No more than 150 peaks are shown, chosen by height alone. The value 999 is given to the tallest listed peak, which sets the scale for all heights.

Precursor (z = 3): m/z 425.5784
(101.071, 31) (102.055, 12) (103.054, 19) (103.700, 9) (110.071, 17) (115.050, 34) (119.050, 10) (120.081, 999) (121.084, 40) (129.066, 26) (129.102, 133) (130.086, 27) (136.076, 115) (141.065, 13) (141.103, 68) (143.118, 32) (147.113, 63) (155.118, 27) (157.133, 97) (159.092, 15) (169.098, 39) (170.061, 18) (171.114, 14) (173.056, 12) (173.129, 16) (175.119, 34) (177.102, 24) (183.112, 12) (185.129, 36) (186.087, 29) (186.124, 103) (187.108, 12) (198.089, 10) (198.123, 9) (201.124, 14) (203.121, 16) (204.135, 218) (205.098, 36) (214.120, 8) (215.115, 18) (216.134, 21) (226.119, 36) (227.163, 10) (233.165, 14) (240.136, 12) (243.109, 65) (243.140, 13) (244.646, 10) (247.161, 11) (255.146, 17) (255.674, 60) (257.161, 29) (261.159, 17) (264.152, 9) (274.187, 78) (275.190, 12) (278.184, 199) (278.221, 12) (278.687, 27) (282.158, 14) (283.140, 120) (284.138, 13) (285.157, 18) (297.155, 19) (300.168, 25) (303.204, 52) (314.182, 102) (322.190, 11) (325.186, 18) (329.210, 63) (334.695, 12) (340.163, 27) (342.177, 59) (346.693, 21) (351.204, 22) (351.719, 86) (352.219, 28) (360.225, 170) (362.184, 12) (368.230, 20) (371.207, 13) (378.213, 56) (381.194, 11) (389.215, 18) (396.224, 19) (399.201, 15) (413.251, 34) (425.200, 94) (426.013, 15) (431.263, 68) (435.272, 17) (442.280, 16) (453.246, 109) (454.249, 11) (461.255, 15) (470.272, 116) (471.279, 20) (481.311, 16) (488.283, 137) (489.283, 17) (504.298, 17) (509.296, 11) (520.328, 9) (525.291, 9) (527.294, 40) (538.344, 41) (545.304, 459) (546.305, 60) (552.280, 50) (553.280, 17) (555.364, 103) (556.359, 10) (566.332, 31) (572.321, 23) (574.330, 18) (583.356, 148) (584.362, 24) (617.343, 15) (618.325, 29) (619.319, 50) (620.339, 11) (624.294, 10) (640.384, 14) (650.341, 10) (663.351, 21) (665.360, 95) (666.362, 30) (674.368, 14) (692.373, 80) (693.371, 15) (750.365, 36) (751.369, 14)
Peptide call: GGK[+57.0215]IGLFGGAGVGK
Reliability: 0.65
Other contenders: [+57.0215]-GGKIGLFGGAGVGK, probability 0.10
The peaks do not settle the modification site.
Identified fragments under the best match: imm. F 120.081 | y7 545.304 | y2 204.135 | y4 360.225 | b6 583.356 | y6 488.283 | y1-H2O 129.102 | b3-NH3 283.140 | b5 470.272 | b5-NH3 453.246 | y2-H2O 186.124 | a6 555.364 | y8 692.373 | y5 431.263 | GGAG internal 243.109 | y1 147.113 | y7 iso1 546.305 | y3 303.204 | b12-H2O 2+ 527.294 | imm. F iso1 121.084 | FG internal 205.098 | b2 115.050 | b4 413.251 | IG-CO internal 143.118 | b6-NH3 566.332 | GA-CO internal 101.071 | GGA internal 186.087 | y1-NH3 130.086 | GA internal 129.066 | b3 300.168 | FG-CO internal 177.102 | b6 iso1 584.362 | y8 2+ 346.693 | y5 2+ 216.134 | b5 iso1 471.279 | b4-NH3 396.224 | GAGV internal 285.157 | LF internal 261.159 | y6 iso1 489.283 | a5 442.280 | y8 iso1 693.371 | LF-CO internal 233.165 | b3-H2O 282.158 | IG internal 171.114 | y2-NH3 187.108 | b5-NH3 iso1 454.249 | y6 2+ 244.646 | b4-H2O 2+ 198.123 | GVG internal 214.120

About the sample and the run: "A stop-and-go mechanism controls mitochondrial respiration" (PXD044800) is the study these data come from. The sample is from Saccharomyces cerevisiae. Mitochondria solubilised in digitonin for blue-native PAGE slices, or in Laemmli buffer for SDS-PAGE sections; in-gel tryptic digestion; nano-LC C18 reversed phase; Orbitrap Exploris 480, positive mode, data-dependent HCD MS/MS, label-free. The proteins underwent trypsin digestion. Spectra were acquired on Orbitrap Exploris 480.